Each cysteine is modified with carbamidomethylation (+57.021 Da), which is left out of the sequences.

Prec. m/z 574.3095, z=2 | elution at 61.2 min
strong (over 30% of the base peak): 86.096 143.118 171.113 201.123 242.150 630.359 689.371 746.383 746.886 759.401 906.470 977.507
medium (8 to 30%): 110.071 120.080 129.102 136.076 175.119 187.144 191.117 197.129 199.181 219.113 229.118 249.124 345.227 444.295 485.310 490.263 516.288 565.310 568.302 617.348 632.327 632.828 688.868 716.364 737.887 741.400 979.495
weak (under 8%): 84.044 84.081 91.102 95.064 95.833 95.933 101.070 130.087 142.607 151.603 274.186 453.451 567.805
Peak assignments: imm E-H2O (84.044); imm L/I (86.096); imm F (120.080); a2 (143.118); b2 (171.113); y1 (175.119); int(AF-CO) (191.117); int(EV-CO) (201.123); int(AF) (219.113); int(EV) (229.118); b3 (242.150); y2 (274.186); y3 (345.227); y4 (444.295); parent-H2O^2 (565.310); y6 (630.359); y7 (759.401); y8 (906.470); y9 (977.507)
Peptide matches:
  GLAFEGEVAVR, probability 0.99
Molecular formula: C51H82N14O16
Monoisotopic mass: 1146.6033 Da
Share of listed intensity explained: 60%
Bonds covered: 8 of 10
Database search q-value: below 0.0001

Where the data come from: Derived from Toxoplasma gondii ME49. Conditions of this sample: strain: ME49; extract: in-gel tryptic digest. Digestion enzyme: trypsin. The spectra were recorded on Orbitrap Eclipse.